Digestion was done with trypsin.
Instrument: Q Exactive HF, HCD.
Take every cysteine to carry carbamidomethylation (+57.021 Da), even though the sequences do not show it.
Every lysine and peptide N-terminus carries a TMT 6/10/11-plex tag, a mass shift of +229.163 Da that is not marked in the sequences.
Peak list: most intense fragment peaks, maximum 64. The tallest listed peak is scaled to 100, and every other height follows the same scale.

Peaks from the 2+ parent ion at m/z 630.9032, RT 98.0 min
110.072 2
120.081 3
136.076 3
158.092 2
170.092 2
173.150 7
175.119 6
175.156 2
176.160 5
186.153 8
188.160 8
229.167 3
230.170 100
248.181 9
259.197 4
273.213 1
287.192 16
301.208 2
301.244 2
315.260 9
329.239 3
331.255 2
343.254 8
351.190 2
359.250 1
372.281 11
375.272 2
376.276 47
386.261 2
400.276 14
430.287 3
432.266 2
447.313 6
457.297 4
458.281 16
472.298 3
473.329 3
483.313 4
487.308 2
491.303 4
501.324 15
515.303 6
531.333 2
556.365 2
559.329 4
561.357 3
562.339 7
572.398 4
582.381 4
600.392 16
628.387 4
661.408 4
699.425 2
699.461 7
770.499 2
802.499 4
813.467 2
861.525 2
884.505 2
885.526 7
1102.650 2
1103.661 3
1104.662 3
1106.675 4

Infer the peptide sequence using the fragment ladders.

The precursor ion (m/z 630.9032, charge 2+) has a neutral mass of 1259.792 Da.

For the y series, read from the C-terminus and start from water plus a proton (19.018):
y1 376.276: +357.258 = K(+229.16)
y2 491.303: +115.027 = D
y3 562.339: +71.036 = A
y4 661.408: +99.069 = V
y6 861.525: +200.117 = a gap that could be L/I + S, or T + V
From the final y ion to the whole peptide (MH+): 399.27 = a gap that could be A + V, or G + L/I, after taking off the terminal +229.16

b ladder from the N-terminus, baseline proton = 1.007:
b1 287.192: +286.185 = G with the terminal +229.16
b2 400.276: +113.084 = L/I
b3 501.324: +101.048 = T
b4 600.392: +99.068 = V
b5 699.461: +99.069 = V
b6 770.499: +71.038 = A
b7 885.526: +115.027 = D
Mass difference, last b ion to MH+ minus H2O: 357.26 = K(+229.16)

Answer: the peptide is GLTVVADK, with calculated mass 1259.785 Da. The ladders do not distinguish L from I.

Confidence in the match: firm, 99%
Annotation: intact tag = 230.170; y1 = 376.276; b4 = 600.392; b1 = 287.192; b3 = 501.324; b2 = 400.276; a2 = 372.281; b7 = 885.526; y3 = 562.339; b5 = 699.461; y4 = 661.408; y2 = 491.303; b4-H2O = 582.381; b3-H2O = 483.313; a4 = 572.398; a1 = 259.197; a3 = 473.329; y6 = 861.525; b6 = 770.499; y1-NH3 = 359.250
Probable second peptide in the scan: LDGIANAK (2+, m/z 630.39): y2 = 447.313; b2 = 458.281; b3 = 515.303; y3 = 561.357; b4 = 628.387; b5 = 699.425; y6 = 802.499; b6 = 813.467; b7 = 884.505